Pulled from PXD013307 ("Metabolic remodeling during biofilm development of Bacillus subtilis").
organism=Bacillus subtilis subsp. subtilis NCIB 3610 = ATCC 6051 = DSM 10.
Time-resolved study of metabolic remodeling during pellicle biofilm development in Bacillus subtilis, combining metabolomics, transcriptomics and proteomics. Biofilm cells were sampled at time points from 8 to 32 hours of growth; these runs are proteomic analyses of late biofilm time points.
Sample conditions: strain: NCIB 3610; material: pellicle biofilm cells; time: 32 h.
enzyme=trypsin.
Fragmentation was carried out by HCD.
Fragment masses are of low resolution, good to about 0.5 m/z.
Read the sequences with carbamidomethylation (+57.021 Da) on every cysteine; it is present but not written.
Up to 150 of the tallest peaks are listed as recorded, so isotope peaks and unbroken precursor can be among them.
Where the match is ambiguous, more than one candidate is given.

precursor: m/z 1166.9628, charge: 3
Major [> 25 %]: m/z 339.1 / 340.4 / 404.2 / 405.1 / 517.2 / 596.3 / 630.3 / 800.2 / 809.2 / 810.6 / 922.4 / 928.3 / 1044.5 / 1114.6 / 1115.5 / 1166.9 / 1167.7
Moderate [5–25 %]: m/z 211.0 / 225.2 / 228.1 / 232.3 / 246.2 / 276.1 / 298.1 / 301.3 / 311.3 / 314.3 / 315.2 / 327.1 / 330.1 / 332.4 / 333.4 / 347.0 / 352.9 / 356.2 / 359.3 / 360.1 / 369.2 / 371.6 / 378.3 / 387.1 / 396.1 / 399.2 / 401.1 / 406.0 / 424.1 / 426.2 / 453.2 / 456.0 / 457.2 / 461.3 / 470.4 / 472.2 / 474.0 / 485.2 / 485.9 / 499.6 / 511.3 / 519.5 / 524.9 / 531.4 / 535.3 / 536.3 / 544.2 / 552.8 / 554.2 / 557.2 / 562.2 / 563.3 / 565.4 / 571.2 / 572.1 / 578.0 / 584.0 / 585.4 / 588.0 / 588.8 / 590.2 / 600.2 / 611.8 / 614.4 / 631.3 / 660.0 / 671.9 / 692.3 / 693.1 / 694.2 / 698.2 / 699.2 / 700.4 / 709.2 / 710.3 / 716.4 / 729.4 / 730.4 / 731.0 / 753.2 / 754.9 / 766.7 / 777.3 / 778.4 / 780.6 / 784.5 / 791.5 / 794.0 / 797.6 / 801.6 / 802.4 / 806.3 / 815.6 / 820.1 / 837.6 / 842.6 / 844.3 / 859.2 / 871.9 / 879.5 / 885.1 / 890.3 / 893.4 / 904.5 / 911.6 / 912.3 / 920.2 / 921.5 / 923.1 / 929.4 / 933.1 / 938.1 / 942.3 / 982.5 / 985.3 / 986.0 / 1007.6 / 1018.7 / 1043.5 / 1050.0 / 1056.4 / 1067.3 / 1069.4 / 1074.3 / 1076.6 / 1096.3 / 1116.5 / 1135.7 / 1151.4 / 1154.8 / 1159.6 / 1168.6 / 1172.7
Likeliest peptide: VNPIQSAVISTGSFIADNPFNVIADQAVLIGTAR (prob. 99%)
Modified residues: none
Formula: C156H252N42O49
Calculated monoisotopic mass: 3497.8518 Da
Backbone bonds with an ion: 12 of 33
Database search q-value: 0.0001
Protein match: Putative amidohydrolase YhaA (yhaA, O07598)
Position in protein: 232-265
Measured neutral mass: 3497.867 Da
Peak labels: 246.2 [y2] | 347.0 [y3] | 404.2 [y4] | 405.1 [y4 M+1] | 424.1 [b4] | 517.2 [y5] | 630.3 [y6] | 631.3 [y6 M+1] | 710.3 [b7] | 729.4 [y7] | 809.2 [b8] | 911.6 [y9-NH3] | 922.4 [b9] | 1043.5 [y10] | 1114.6 [y11] | 1115.5 [y11 M+1]